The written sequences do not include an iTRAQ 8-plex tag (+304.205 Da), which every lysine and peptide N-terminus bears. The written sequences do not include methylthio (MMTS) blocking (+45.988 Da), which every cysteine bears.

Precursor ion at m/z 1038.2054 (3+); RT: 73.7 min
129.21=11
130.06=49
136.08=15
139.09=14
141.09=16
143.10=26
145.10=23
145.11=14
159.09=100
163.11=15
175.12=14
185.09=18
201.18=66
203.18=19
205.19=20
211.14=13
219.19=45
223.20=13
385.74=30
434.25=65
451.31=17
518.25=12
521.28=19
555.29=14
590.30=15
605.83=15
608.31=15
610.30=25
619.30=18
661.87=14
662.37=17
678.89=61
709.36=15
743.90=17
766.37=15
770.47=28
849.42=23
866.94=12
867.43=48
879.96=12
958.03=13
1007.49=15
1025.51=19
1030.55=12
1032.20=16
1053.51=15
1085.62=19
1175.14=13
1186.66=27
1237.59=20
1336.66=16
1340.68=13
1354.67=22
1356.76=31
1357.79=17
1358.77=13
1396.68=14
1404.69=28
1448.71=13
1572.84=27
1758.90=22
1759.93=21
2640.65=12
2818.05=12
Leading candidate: ESSTGTWTTVWTDGLTSLDRYK (99%)
Elemental formula: C124[13C]14H214N34[15N]2O45 | Theoretical neutral mass: 3111.5974 Da | Intensity explained: 51% | Cleavages seen: 14 of 21 | Observed mass: 3111.594 Da | Termini: one end was not made by the enzyme
Matched peaks: imm Y = 136.08, imm W = 159.09, y3++ = 385.74, b1 = 434.25, y1 = 451.31, b2 = 521.28, b3-H2O = 590.30, b3 = 608.31, y9++ = 678.89, b4 = 709.36, b5 = 766.37, y3 = 770.47, b6-H2O = 849.42, b6 = 867.43, y12++ = 879.96, a7 = 1025.51, y15++ = 1030.55, prec-H2O+++ = 1032.20, b7 = 1053.51, y6 = 1085.62, y7 = 1186.66, b9-H2O = 1237.59, b10-H2O = 1336.66, b10 = 1354.67, y9 = 1356.76, y11 = 1572.84, y12 = 1758.90

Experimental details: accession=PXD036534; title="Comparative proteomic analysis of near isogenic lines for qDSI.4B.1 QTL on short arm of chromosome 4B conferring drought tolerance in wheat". Sample from Triticum aestivum. Experimental condition: strain: near-isogenic line pair qDSI.4B.1-8; material: flag leaf; time: 7 days after anthesis; fraction: 8. Protein cleavage by trypsin. Data were collected on Q Exactive HF.